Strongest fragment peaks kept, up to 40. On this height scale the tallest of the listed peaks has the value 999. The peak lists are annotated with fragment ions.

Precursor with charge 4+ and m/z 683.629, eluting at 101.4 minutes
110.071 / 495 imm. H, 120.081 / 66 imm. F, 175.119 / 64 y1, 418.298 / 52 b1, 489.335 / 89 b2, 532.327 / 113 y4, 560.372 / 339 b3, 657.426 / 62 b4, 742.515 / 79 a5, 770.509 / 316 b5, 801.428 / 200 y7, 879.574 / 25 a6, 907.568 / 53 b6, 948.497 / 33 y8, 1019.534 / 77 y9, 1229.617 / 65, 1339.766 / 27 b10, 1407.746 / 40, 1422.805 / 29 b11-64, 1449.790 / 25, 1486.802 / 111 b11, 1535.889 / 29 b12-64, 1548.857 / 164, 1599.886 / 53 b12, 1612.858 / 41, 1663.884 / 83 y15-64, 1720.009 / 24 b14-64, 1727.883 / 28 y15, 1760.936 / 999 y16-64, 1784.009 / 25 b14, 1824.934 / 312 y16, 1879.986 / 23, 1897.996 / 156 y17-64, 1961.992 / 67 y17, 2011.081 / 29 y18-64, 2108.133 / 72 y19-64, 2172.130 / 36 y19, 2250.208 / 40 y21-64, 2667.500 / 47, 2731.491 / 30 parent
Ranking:
* (+304.21)-LAAPIHPDVVM(+15.99)LIAFPGDILMR + a sodium ion in place of a proton (+21.982 Da) (site open) 0.90

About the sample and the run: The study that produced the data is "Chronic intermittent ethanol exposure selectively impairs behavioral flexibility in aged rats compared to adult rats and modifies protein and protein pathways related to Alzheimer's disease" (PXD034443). Species sampled: Rattus norvegicus. Digested with trypsin. Instrument: Q Exactive HF.